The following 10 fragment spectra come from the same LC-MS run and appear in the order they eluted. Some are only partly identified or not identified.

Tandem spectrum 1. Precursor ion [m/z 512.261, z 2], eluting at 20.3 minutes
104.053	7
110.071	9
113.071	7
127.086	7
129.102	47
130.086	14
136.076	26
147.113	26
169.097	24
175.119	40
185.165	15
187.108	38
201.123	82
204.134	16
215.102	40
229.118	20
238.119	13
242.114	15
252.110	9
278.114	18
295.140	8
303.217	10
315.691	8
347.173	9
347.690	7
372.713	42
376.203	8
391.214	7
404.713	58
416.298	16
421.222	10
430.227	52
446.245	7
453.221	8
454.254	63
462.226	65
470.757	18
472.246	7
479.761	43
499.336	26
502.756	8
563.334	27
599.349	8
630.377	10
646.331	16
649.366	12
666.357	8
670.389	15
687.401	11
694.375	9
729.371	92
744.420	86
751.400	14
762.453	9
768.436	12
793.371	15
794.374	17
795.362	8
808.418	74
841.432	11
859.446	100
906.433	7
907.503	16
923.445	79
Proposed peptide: VDGGMM(+15.99)LKR as its M+1 isotope
How sure: fairly high, 95%
Other contenders: n/a
Chemical formula: C41H75N13O13S2; Monoisotopic mass: 1021.5049 Da; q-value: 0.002; Residues whose order the peaks leave open: none
Peak identities: 104.053 Imm-M, 175.119 y1, 187.108 a2, 215.102 b2, 303.217 y2, 315.691 y5-64(2+), 347.690 y5(2+), 372.713 y7-64(2+), 376.203 y6(2+), 404.713 y7(2+), 416.298 y3, 430.227 y8-64(2+), 453.221 y8-18(2+), 462.226 y8(2+), 479.761 precursor-64(2+), 499.336 y4-64, 502.756 precursor-18(2+), 563.334 y4, 630.377 y5-64, 687.401 y6-64, 694.375 y5, 744.420 y7-64, 751.400 y6, 808.418 y7, 859.446 y8-64, 923.445 y8

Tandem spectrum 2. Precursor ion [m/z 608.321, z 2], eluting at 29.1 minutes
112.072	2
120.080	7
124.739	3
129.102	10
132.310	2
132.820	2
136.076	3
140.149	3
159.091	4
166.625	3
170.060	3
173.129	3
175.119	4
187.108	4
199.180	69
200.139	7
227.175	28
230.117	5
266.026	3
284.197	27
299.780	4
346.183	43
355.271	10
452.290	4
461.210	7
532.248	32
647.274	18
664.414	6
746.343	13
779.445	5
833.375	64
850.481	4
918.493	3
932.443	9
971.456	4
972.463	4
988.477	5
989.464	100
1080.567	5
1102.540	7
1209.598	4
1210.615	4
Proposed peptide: IIGVSVDAN(+0.98)GNR
How sure: high, 98%
Other contenders: n/a
Chemical formula: C50H86N16O19; Monoisotopic mass: 1214.6255 Da; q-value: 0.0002; Residues whose order the peaks leave open: G10-N11
Peak identities: 175.119 y1, 187.108 VS internal, 199.180 a2, 227.175 b2, 284.197 b3, 346.183 y3, 452.290 b5-18, 461.210 y4, 532.248 y5, 647.274 y6, 746.343 y7, 833.375 y8, 932.443 y9, 971.456 y10-18, 972.463 y10-18 13C, 989.464 y10, 1102.540 y11

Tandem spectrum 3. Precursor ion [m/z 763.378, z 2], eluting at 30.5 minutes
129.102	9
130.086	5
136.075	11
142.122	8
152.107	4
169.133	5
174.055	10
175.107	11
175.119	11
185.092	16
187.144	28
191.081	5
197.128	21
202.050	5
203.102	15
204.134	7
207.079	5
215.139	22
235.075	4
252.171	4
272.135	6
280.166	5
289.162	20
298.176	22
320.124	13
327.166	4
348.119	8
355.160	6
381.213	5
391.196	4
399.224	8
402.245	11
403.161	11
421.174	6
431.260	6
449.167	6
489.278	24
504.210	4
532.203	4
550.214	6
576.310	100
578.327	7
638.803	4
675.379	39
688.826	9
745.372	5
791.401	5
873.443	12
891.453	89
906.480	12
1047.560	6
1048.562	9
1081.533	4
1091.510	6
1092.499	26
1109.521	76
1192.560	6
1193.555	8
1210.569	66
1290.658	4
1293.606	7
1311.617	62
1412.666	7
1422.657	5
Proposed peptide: LTTTW(+31.99)ESVSSINR
How sure: fairly high, 90%
Other contenders: n/a
Chemical formula: C64H104N18O25; Monoisotopic mass: 1524.7420 Da; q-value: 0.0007; Residues whose order the peaks leave open: E6-S7
Peak identities: 175.107 TT-28 internal, 175.119 y1, 185.092 TT-18 internal, 187.144 a2, 197.128 b2-18, 203.102 TT internal, 215.139 b2, 272.135 y2-17, 289.162 y2, 298.176 b3-18, 320.124 TW(+31.99) internal, 348.119 W(+31.99)E internal, 399.224 b4-18, 402.245 y3, 403.161 TTW(+31.99)-18 internal, 421.174 TTW(+31.99) internal, 449.167 TW(+31.99)E internal, 489.278 y4, 550.214 TTW(+31.99)E internal, 576.310 y5, 675.379 y6, 873.443 y8-18, 891.453 y8, 1091.510 y9-18, 1092.499 y9-17, 1109.521 y9, 1192.560 y10-18, 1193.555 y10-18 13C, 1210.569 y10, 1293.606 y11-18, 1311.617 y11, 1412.666 y12

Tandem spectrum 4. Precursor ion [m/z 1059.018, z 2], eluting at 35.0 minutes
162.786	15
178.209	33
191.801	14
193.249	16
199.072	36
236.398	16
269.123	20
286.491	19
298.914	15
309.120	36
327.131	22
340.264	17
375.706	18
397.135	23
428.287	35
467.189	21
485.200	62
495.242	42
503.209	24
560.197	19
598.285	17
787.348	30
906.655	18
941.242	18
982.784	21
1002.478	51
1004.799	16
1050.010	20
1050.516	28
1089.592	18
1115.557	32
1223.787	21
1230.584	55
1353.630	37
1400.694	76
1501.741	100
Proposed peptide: (+42.01)-SSQGTITGIDLSKYESSSSK
How sure: low, 40%
Other contenders: n/a
Peak identities: 199.072 b2-18, 327.131 b3-18, 485.200 b5-18, 495.242 y5, 503.209 b5, 598.285 b6-18, 787.348 y7, 1002.478 b10, 1050.010 precursor-18(2+), 1050.516 precursor-18(2+) 13C, 1115.557 b11, 1230.584 y11, 1400.694 y13, 1501.741 y14

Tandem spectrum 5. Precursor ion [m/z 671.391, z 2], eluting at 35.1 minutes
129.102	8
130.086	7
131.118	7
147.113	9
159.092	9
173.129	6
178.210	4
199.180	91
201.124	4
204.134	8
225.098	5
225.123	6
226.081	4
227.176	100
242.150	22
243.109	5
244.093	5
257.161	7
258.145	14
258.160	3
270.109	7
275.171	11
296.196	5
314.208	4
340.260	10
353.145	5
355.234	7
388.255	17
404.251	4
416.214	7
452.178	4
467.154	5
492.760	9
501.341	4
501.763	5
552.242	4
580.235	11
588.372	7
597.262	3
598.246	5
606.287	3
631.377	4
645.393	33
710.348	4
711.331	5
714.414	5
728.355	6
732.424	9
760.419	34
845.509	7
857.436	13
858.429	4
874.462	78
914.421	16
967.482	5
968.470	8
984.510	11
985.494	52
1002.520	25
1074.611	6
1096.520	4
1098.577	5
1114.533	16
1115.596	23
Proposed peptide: LLIQNN(+0.98)GSLLQK
How sure: high, 99%
Other contenders: n/a
Chemical formula: C59H104N16O19; Monoisotopic mass: 1340.7664 Da; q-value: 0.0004; Residues whose order the peaks leave open: none
Peak identities: 129.102 y1-18, 130.086 y1-17, 147.113 y1, 173.129 SL-28 internal, 199.180 a2, 201.124 SL internal, 227.176 b2, 242.150 IQ internal, 243.109 QN internal, 257.161 y2-18, 258.145 y2-17, 275.171 y2, 296.196 SLL-18 internal, 314.208 SLL internal, 340.260 b3, 355.234 LIQ internal, 388.255 y3, 492.760 y9-18(2+), 501.341 y4, 501.763 y9(2+), 588.372 y5, 645.393 y6, 760.419 y7, 857.436 y8-17, 874.462 y8, 984.510 y9-18, 985.494 y9-17, 1002.520 y9, 1098.577 y10-17, 1115.596 y10

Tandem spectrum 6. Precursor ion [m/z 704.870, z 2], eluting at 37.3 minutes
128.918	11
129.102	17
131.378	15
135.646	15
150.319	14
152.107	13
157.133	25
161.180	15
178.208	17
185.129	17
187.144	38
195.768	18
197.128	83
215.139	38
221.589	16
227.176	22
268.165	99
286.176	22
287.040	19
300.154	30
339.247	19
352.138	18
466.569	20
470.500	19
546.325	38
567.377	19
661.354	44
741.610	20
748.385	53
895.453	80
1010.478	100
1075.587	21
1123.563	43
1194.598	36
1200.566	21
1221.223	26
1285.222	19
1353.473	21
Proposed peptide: LTALDFSN(+0.98)NTALK
How sure: fairly high, 95%
Other contenders: n/a
Chemical formula: C62H101N15O22; Monoisotopic mass: 1407.7246 Da; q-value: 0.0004; Residues whose order the peaks leave open: L1-T2, N9-K13
Peak identities: 129.102 y1-18, 157.133 AL-28 internal, 185.129 AL internal, 187.144 a2, 197.128 b2-18, 215.139 b2, 268.165 b3-18, 286.176 b3, 300.154 ALD internal, 546.325 y5, 661.354 b6, 748.385 b7, 895.453 y8, 1010.478 y9, 1123.563 y10, 1194.598 y11

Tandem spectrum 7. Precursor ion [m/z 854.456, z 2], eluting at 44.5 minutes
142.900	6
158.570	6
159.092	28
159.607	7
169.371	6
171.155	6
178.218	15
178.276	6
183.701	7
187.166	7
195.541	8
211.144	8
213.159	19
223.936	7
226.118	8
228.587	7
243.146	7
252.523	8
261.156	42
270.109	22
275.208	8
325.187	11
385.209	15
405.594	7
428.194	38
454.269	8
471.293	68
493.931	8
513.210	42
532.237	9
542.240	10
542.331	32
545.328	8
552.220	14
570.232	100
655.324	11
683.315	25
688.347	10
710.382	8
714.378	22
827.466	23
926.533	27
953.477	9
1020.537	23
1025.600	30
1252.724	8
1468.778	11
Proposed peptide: (+26.02)-AGDWGGIVVLGDAPINK
How sure: fairly high, 90%
Other contenders: n/a
Monoisotopic mass: 1706.8992 Da; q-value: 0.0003; Residues whose order the peaks leave open: A1-D3, G11-D12, P14-I15, N16-K17
Peak identities: 159.092 Imm-W, 211.144 PI internal, 213.159 IV internal, 243.146 y2-18, 261.156 y2, 270.109 b3, 325.187 PIN internal, 385.209 VLGD internal, 454.269 y4-17, 471.293 y4, 513.210 b5, 542.240 a6, 542.331 y5, 552.220 b6-18, 570.232 b6, 655.324 a7, 683.315 b7, 714.378 y7, 827.466 y8, 926.533 y9, 1025.600 y10, 1252.724 y13

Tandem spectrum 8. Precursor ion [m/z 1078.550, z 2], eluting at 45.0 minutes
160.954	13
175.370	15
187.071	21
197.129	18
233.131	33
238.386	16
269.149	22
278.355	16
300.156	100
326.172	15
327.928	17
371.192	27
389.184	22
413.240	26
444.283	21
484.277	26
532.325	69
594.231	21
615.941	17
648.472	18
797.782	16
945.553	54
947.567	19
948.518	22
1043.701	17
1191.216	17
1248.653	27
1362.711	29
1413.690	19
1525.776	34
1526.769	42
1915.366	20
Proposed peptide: DALLAFYNSTN(+0.98)GSNWLLKK
How sure: fairly high, 90%
Other contenders: n/a
Chemical formula: C99H150N24O30; Monoisotopic mass: 2155.0950 Da; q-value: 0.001; Residues whose order the peaks leave open: D1-A2, S9-N11, G12-K19
Peak identities: 187.071 b2, 300.156 b3, 413.240 b4, 484.277 b5, 945.553 y8, 1248.653 y11, 1362.711 y12, 1525.776 y13, 1526.769 y13 13C

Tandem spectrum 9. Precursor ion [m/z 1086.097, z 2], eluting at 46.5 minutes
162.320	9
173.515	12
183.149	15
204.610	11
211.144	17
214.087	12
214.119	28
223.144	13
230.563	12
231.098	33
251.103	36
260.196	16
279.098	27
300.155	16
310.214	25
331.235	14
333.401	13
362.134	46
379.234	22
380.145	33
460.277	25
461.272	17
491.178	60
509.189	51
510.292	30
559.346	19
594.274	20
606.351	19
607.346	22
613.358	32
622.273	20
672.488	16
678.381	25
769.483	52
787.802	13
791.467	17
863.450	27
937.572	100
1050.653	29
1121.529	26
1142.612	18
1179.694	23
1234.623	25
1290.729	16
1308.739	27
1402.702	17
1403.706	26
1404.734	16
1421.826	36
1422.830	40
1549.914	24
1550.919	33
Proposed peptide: DYTEIKLEELPAPIVEALK
How sure: high, 99%
Other contenders: n/a
Chemical formula: C100H163N21O32; Monoisotopic mass: 2170.1773 Da; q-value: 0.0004; Residues whose order the peaks leave open: D1-Y2, P11-A12, P13-I14, L18-K19
Peak identities: 183.149 LP-28 internal, 211.144 LP internal, 231.098 TE internal, 251.103 a2, 260.196 y2, 279.098 b2, 300.155 VEA internal, 310.214 PIV internal, 331.235 y3, 362.134 b3-18, 379.234 LPAP internal, 380.145 b3, 460.277 y4, 491.178 b4-18, 509.189 b4, 510.292 PIVEA internal, 559.346 y5, 594.274 a5, 607.346 PAPIVE internal, 622.273 b5, 769.483 y7, 863.450 b7, 937.572 y9, 1050.653 y10, 1121.529 b9, 1179.694 y11, 1234.623 b10, 1290.729 y12-18, 1308.739 y12, 1402.702 b12, 1403.706 b12 13C, 1421.826 y13, 1422.830 y13 13C, 1549.914 y14, 1550.919 y14 13C

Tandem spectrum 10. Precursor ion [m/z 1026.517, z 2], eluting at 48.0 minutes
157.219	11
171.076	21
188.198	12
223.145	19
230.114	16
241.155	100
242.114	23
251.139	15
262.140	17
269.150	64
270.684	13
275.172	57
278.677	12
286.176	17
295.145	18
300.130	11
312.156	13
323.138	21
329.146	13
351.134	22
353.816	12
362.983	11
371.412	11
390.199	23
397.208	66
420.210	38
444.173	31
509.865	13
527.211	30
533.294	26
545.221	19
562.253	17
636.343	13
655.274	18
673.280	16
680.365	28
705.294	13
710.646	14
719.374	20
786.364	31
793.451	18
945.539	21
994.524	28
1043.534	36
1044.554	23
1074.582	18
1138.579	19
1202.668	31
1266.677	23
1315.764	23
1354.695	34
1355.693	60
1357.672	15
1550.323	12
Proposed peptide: (+26.02)-SGASDTQIKELLM(+15.99)FVDGAK
How sure: fairly high, 90%
Other contenders: n/a
Monoisotopic mass: 2051.0245 Da; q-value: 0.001; Residues whose order the peaks leave open: S1-G2, E10-V15, G17-K19
Peak identities: 171.076 b2, 242.114 b3, 275.172 y3, 329.146 b4, 390.199 y4, 444.173 b5, 527.211 b6-18, 545.221 b6, 655.274 b7-18, 673.280 b7, 719.374 y7-64, 786.364 b8, 945.539 y9-64, 994.524 precursor-64(2+), 1074.582 y10-64, 1138.579 y10, 1266.677 y11, 1315.764 y12-64

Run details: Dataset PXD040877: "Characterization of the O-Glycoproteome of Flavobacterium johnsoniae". Source species: Flavobacterium johnsoniae UW101. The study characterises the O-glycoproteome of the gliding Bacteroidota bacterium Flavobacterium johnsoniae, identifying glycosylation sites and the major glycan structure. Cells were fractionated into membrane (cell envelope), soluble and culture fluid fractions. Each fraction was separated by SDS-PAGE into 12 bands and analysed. Sample conditions: strain: UW101; extract: SDS-PAGE gel bands, trypsin digest. Proteolysis was carried out with trypsin. The mass spectrometer used for acquisition was Orbitrap Fusion Lumos.